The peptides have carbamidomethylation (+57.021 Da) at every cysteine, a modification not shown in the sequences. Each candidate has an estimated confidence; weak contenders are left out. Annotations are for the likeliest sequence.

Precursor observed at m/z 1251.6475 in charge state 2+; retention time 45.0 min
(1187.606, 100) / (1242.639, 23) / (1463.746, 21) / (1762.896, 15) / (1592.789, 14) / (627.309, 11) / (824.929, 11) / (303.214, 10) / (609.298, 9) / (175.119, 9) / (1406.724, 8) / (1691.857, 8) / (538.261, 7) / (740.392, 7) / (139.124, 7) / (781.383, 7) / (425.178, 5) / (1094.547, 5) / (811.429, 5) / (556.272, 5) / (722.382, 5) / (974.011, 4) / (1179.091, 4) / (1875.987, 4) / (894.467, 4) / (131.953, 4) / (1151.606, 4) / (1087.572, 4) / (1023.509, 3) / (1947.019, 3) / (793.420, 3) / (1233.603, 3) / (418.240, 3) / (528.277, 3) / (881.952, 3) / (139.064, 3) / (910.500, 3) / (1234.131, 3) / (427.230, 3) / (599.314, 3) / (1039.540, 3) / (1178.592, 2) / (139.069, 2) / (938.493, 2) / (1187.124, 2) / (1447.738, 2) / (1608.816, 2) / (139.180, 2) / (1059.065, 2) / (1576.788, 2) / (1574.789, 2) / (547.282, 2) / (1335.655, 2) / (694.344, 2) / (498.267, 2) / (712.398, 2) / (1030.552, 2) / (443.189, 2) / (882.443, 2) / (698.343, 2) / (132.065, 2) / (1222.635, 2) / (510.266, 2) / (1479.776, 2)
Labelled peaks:
- prec-H2O^2, 1242.639
- y13, 1463.746
- y16, 1762.896
- y14, 1592.789
- b8, 627.309
- y2, 303.214
- b8-H2O, 609.298
- y12, 1406.724
- y15, 1691.857
- b7-H2O, 538.261
- b9, 740.392
- y6, 781.383
- b6-H2O, 425.178
- y9, 1094.547
- b10, 811.429
- b7, 556.272
- b9-H2O, 722.382
- y18^2, 974.011
- b24^2 M+1, 1179.091
- y17, 1875.987
- y7, 894.467
- y23^2, 1151.606
- y21^2, 1087.572
- y8, 1023.509
- y18, 1947.019
- b10-H2O, 793.420
- y3, 418.240
- a7, 528.277
- y16^2, 881.952
- b11, 910.500
- a8, 599.314
- b12, 1039.540
- b24^2, 1178.592
- y17^2, 938.493
- y24^2, 1187.124
- b18, 1608.816
- y20^2, 1059.065
- y14-H2O, 1574.789
- y4, 547.282
- y5, 694.344
- a9, 712.398
- y19^2, 1030.552
- b6, 443.189
- y10, 1222.635
- b17, 1479.776
Likeliest peptide: EAGAGGLAIAVEGPSKAEISFEDRK (0.99)
Elemental formula: C108H176N30O38; Calculated monoisotopic mass: 2501.2762 Da; Explained intensity: 60%; Cleavages seen: 22 of 24; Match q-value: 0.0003; Residues whose order the peaks leave open: G3-A4, P14-S15

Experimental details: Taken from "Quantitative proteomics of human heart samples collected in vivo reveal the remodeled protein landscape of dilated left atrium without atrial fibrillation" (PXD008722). Sample species: Homo sapiens. The sample: material: right atrium biopsy; clinical group: mitral valve regurgitation; fraction: 10. Enzyme: trypsin. The spectra come from Q Exactive, and fragmentation was by HCD.